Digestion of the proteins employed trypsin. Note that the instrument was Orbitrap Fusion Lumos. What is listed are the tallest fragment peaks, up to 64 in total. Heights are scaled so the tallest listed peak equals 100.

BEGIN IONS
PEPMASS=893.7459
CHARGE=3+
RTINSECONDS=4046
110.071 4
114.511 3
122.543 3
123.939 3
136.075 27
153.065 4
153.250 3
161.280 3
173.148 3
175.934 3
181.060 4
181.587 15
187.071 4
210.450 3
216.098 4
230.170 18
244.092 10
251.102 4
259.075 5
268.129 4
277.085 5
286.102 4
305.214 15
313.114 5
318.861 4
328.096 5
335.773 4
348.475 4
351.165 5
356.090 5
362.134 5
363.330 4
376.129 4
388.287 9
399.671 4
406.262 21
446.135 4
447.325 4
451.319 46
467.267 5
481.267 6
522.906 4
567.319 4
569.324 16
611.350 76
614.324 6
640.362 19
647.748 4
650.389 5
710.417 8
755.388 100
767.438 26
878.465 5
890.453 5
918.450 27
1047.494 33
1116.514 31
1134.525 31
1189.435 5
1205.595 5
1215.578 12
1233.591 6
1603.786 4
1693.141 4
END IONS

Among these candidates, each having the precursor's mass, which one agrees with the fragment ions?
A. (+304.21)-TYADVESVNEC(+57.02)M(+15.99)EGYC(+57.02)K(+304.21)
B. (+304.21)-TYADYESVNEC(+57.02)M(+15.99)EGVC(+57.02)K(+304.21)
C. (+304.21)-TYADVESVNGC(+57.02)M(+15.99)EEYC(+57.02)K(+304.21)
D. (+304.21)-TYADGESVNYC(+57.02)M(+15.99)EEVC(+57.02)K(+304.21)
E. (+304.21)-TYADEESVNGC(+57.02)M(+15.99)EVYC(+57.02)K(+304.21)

B = (+304.21)-TYADYESVNEC(+57.02)M(+15.99)EGVC(+57.02)K(+304.21). Matched b and y ions: 6 for A, 12 for B, 6 for C, 7 for D and 6 for E.

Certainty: very high
Peak identities:
136.075,immonium Y
187.071,internal AD
216.098,internal NE-CO
244.092,internal NE
259.075,internal M(+15.99)E-H2O
277.085,internal M(+15.99)E
305.214,intact tag
406.262,b1
451.319,y1
569.324,b2
611.350,y2
640.362,b3
710.417,y3
755.388,b4
767.438,y4
878.465,y5-H2O
890.453,a5
918.450,b5
1047.494,b6
1116.514,b7-H2O
1134.525,b7
1205.595,a8
1215.578,b8-H2O
1233.591,b8